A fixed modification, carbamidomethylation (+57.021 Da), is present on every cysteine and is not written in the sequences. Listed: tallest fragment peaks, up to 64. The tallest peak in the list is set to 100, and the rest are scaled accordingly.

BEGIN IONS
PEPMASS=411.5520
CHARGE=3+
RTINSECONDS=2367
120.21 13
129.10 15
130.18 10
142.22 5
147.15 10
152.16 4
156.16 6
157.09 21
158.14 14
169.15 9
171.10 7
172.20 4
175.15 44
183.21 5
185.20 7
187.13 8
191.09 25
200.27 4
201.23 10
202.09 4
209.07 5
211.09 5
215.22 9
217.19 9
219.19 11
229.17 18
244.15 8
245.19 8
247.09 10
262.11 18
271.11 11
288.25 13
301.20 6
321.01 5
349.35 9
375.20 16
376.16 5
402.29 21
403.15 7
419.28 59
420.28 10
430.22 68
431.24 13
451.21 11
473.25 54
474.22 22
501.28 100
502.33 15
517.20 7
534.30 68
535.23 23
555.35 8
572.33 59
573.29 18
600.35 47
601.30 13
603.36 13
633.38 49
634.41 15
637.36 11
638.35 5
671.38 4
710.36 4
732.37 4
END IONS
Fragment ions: 175.15 (y1 +R); 288.25 (y2 +L); 419.28 (y3 +M); 534.30 (y4 +D); 633.38 (y5 +V); 732.37 (y6 +V); 244.15 (b2 +RS); 301.20 (b3 +G); 430.22 (b4 +E); 501.28 (b5 +A); 600.35 (b6 +V); 473.25 (b9^2 +VDM); 129.10 (a1); 420.28 (y3+i); 431.24 (b4+i); 502.33 (b5+i); 535.23 (y4+i); 601.30 (b6+i); 634.41 (y5+i)
Best hit: RSGEAVVDMLR
Estimated confidence: very high
Theoretical neutral mass: 1231.6343 Da
Precursor mass error: -0.1 ppm
Matched intensity: 56%
From protein: Dihydroxy-acid dehydratase (ilvD, I7FCR6)
Organism: Mycolicibacterium smegmatis
Precursor neutral mass: 1231.634 Da
Order not fixed by the main ion series: R1-S2

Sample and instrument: Organism: Mycolicibacterium smegmatis. Conditions of this sample: material: whole cells; medium: Middlebrook 7H9; time: mid-exponential phase (OD600 0.8); genotype: wild type. Proteolysis: trypsin. Instrument | Orbitrap Fusion. The fragment scans are low resolution (about ±0.5 m/z).